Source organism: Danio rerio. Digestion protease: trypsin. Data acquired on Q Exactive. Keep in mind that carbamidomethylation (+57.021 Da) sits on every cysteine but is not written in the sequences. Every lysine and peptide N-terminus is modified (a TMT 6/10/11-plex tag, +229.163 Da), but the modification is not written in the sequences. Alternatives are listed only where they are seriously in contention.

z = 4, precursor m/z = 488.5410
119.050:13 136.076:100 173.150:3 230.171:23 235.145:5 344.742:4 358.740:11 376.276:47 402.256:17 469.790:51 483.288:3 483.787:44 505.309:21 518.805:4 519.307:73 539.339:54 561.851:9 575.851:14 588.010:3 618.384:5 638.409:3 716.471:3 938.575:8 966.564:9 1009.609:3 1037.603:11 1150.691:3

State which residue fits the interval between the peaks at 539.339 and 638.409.
The gap amounts to 99.070; the matching residue is valine (V) at residue mass 99.068.

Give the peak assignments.
376.28 [y1 +K] | 539.34 [y2 +Y] | 638.41 [y3 +V] | 716.47 [b2 +KE] | 358.74 [b2 2+] | 402.26 [b3 2+ +S] | 966.56 [b4 +Y] | 483.79 [b4 2+] | 1037.60 [b5 +A] | 519.31 [b5 2+] | 1150.69 [b6 +I] | 575.85 [b6 2+] | 938.58 [a4] | 1009.61 [a5] | 136.08 [Y immonium] | 230.17 [cleaved tag]

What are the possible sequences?
KESYAIYVYK (confidence 99%)

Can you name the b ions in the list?
b2, b3, b4, b5 and b6.

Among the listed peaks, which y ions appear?
y1, y2 and y3.